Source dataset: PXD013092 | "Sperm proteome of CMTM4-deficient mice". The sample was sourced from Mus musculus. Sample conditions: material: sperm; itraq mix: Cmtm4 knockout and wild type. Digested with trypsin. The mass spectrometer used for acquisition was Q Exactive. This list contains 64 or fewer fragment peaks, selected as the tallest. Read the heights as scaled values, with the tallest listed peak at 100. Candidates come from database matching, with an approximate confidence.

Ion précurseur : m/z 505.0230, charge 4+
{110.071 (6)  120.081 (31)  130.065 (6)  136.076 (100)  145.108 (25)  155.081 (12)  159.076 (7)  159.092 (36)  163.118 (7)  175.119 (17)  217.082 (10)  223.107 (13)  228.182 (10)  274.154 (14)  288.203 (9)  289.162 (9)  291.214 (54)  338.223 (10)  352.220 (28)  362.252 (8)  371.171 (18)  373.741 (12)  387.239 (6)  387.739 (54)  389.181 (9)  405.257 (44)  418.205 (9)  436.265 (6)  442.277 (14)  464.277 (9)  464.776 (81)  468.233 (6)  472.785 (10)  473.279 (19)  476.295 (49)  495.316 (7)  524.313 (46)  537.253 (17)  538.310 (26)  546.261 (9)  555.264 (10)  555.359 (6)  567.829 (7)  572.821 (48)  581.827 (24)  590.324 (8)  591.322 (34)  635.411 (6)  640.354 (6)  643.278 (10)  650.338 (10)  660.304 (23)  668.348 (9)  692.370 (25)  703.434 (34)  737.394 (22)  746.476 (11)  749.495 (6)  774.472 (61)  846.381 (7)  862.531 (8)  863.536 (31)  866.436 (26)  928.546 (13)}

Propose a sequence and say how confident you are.
1. [iTRAQ4plex]-K[iTRAQ4plex]TGQAPGFSYTDANK[iTRAQ4plex] (firm)

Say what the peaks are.
y1 291.214
y2 405.257
y3 476.295
y4 591.322
y5 692.370
b4 703.434
b4^2 352.220
b5 774.472
b5^2 387.739
b6^2 436.265
b7 928.546
b7^2 464.776
b8^2 538.310
b9^2 581.827
b9-18^2 572.821
a5 746.476
int PG 155.081
int TG 159.076
int TD 217.082
int PGFS 389.181
imm(F) 120.081
imm(Y) 136.076
tag ion 145.108

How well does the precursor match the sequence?
Error -0.6 ppm vs. calculated m/z 505.0233.

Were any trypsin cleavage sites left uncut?
The missed-cleavage count is 1, with no cut after K1.

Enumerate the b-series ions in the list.
b4, b5, b6, b7, b8 and b9.

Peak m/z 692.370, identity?
m/z: 692.370 | Ion: y5 | Description: the last 5 residues (TDANK), charge 1+